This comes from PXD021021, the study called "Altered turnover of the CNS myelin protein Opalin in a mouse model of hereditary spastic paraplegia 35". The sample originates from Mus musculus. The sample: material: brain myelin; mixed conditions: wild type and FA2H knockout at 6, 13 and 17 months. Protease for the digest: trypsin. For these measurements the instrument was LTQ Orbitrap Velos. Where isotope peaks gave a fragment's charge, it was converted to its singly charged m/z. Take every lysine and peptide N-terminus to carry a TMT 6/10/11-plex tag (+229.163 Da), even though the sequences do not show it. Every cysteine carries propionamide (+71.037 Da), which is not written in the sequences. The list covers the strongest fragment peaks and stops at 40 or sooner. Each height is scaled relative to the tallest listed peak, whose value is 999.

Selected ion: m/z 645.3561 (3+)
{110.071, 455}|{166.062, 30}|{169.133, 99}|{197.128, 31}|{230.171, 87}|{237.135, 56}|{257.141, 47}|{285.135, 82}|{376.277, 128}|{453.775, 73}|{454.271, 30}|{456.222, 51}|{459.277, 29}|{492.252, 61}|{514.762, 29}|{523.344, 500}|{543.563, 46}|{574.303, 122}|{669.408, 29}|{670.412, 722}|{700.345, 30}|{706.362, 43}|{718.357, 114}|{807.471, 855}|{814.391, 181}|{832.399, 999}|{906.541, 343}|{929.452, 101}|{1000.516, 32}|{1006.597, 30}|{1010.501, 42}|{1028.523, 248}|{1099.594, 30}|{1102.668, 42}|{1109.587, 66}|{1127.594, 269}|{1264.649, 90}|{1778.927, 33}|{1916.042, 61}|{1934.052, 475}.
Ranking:
- VDQDQNVVHPQLLSL: 80%
Precursor neutral mass: 1933.046 Da
Ions assigned:
- H immonium, 110.071
- tag ion, 230.171
- VH internal, 237.135
- y_8^2, 453.775
- y_6, 670.412
- y_7, 807.471
- y_8, 906.541
- b_6, 929.452
- b_7-18, 1010.501
- b_7, 1028.523
- a_8, 1099.594
- b_8-18, 1109.587
- b_8, 1127.594
- b_9, 1264.649
- parent, 1934.052